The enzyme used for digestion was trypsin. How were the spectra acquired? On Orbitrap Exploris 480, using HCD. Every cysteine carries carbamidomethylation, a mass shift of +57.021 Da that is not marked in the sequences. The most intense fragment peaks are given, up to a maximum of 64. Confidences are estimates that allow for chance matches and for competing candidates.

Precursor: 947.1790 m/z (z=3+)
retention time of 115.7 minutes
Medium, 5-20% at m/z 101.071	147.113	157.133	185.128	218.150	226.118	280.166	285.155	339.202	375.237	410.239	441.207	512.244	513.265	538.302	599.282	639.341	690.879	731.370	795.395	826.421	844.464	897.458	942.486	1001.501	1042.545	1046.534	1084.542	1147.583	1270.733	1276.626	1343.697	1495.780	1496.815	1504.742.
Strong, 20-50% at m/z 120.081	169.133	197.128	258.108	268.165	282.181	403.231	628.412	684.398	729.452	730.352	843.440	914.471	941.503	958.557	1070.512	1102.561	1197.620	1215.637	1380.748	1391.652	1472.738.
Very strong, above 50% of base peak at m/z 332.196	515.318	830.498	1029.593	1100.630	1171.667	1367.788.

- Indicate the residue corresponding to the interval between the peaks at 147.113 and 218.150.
  The residue mass of alanine (A) is 71.037, which matches the gap of 71.037.

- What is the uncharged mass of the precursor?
  The neutral mass is 2838.515 Da, from (m/z − 1.00728) × 3.

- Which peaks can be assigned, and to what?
  515.318 [y5+], 1367.788 [y14+], 1029.593 [y10+], 332.196 [b3+], 1100.630 [y11+], 1171.667 [y12+], 830.498 [y8+], 958.557 [y9+], 268.165 [internal PVA], 1472.738 [b14+], 403.231 [b4+], 684.398 [y14++], 169.133 [internal PV-CO], 729.452 [y7+], 258.108 [internal QE], 120.081 [imm. F], 197.128 [internal PV], 843.440 [b8+], 1215.637 [b12+], 941.503 [precursor-NH3+++], 1102.561 [b11+], 914.471 [b9+], 1197.620 [b12-H2O+], 339.202 [internal PVAA], 1084.542 [b11-H2O+], 185.128 [b2+], 218.150 [y2+], 147.113 [y1+], 1343.697 [b13+], 101.071 [imm. Q], 512.244 [internal PQSQA], 1270.733 [y13+], 410.239 [internal PVAAA], 1001.501 [b10+], 226.118 [internal PQ], 157.133 [a2+], 375.237 [a4+], 441.207 [internal PQSQ], 599.282 [internal PQSQAS]

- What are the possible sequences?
  - ALFAPQSQASTIQEPVAAAQTTLPSLAK (prob. 99%)

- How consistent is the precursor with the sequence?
  m/z (calc) = 947.1782; error = +0.9 ppm.

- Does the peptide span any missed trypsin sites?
  There are none.

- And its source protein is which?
  Arsenical pump-driving ATPase (arsA, Q1MAP0, Rhizobium johnstonii), residues 291 to 318 (shared; other genes: 1).

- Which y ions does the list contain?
  y1, y2, y5, y7, y8, y9, y10, y11, y12, y13 and y14.